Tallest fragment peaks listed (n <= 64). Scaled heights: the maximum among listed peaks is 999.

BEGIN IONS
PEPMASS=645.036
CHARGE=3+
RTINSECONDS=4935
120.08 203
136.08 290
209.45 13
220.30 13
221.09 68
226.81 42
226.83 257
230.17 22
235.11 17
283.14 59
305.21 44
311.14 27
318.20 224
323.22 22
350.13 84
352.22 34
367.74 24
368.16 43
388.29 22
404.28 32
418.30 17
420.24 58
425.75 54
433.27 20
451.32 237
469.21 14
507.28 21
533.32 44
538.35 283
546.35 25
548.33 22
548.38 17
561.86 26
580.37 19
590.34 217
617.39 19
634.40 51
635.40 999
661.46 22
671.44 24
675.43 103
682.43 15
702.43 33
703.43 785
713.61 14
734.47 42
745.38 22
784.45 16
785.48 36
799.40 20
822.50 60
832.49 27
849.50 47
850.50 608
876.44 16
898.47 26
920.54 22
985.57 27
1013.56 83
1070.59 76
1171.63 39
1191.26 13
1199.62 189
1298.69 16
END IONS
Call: (tmtpro)-DLGLFYGEVPSK(tmtpro) (0.99)
Mods: a TMTpro tag on the N-terminus and a TMTpro tag on K12
Share of listed intensity explained: 82%
Bond coverage: 11 of 11
From protein: Amine oxidase, flavin-containing (Bd2540, Q6MK71)
Location: 425-436
Measured neutral mass: 1932.086 Da
Peak annotations: {"y3": 635.40, "b4": 703.43, "b5": 850.50, "imm(Y)": 136.08, "y2": 538.35, "y1": 451.32, "y3++": 318.20, "b3": 590.34, "imm(F)": 120.08, "b8": 1199.62, "a4": 675.43, "int YGE": 350.13, "b6": 1013.56, "b7": 1070.59, "int YG": 221.09, "a5": 822.50, "int FY-CO": 283.14, "b1": 420.24, "tag ion": 305.21, "b2": 533.32, "int FYG": 368.16, "y4": 734.47, "a8": 1171.63, "b5-H2O": 832.49, "int FY": 311.14, "a6": 985.57, "y4++": 367.74, "y6": 920.54, "y3-H2O": 617.39, "b9": 1298.69}

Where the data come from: Sampled organism(s): Bdellovibrio bacteriovorus HD100. The sample: strain: HD100 and K-12 MG1655; material: cell pellet; genotype: wild type; medium: Ca/HEPES buffer. enzyme=trypsin. Instrument | Orbitrap Fusion Lumos.